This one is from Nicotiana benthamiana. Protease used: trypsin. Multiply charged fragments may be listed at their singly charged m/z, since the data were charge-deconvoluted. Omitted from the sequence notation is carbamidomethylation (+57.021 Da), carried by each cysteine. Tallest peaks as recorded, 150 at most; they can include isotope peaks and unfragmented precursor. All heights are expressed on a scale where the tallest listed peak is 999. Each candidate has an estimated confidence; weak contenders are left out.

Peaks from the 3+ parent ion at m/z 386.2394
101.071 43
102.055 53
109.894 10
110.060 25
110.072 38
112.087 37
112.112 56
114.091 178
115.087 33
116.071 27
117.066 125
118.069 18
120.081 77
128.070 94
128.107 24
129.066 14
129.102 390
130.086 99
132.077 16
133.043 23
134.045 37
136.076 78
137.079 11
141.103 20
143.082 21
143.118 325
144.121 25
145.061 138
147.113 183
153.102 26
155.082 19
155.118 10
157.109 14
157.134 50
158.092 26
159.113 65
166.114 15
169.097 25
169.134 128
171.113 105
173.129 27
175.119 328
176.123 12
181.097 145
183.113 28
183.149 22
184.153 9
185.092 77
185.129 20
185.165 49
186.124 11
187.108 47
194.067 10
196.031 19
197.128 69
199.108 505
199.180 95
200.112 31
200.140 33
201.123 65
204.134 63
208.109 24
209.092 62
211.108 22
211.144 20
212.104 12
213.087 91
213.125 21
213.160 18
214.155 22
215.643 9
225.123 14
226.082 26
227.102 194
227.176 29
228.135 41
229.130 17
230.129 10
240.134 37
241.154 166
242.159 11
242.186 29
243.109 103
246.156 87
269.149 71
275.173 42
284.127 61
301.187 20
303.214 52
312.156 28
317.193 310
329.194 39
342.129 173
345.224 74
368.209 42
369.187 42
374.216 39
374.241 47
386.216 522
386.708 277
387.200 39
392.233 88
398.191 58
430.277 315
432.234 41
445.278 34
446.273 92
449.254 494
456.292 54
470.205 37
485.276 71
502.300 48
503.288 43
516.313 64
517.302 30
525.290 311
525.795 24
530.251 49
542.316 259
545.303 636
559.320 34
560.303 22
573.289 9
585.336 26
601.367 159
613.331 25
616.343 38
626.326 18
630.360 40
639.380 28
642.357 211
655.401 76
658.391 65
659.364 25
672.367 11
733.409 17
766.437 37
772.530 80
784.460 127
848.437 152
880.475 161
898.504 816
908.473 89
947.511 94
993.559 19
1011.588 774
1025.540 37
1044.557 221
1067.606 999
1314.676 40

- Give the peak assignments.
  147.113 (y1), 374.241 (y3), 445.278 (y4), 502.300 (y5), 601.367 (y6), 301.187 (y6(2+)), 186.124 (b2), 655.401 (b6), 392.233 (b8(2+)), 449.254 (b9(2+)), 129.102 (y1-H2O), 130.086 (y1-NH3), 242.186 (y2-H2O), 485.276 (y5-NH3), 1011.588 (y10-NH3), 169.097 (b2-NH3), 141.103 (b3-H2O(2+)), 766.437 (b8-NH3), 880.475 (b9-NH3), 993.559 (b10-NH3), 102.055 (imm. E)

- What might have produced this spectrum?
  {"KGLEKVGANLK": 0.99}

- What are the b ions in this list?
  b2, b6, b8 and b9.

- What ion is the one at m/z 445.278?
  What appears at m/z 445.278 is y4, namely the last 4 residues (ANLK), charge 1+.

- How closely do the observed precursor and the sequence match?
  Referenced to the computed m/z of 386.2398, the error is -1.0 ppm.